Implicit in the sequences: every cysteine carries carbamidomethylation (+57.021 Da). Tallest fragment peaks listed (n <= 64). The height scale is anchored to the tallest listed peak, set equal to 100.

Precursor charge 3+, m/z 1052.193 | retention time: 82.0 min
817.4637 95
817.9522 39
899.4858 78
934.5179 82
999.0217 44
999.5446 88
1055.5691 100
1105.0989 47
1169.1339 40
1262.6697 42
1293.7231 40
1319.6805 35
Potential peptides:
1. AMADENGEQVLEAYPSRPVQVQGLNSVPR (0.90)
Elemental formula: C134H216N40O46S
Theoretical neutral mass: 3153.5513 Da
Share of listed intensity explained: 61%
Cleavages seen: 7 of 28
Source protein: Translation initiation factor IF-2 (infB, A0AAJ5SH03)
Location: 636-664
Precursor neutral mass: 3153.557 Da
Stretches of unproven order: A1-E8, A13-Y14, P15-R17, P18-R29
Peaks accounted for:
817.4637 95 y15++
817.9522 39 n/a
899.4858 78 n/a
934.5179 82 y17++
999.0217 44 y18++
999.5446 88 n/a
1055.5691 100 y19++
1105.0989 47 y20++
1169.1339 40 y21++
1262.6697 42 n/a
1293.7231 40 y12
1319.6805 35 n/a

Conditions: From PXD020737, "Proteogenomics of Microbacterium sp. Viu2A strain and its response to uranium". organism=Microbacterium sp. Conditions of this sample: strain: Viu2A. Protease for the digest: trypsin. Acquired on Q Exactive HF.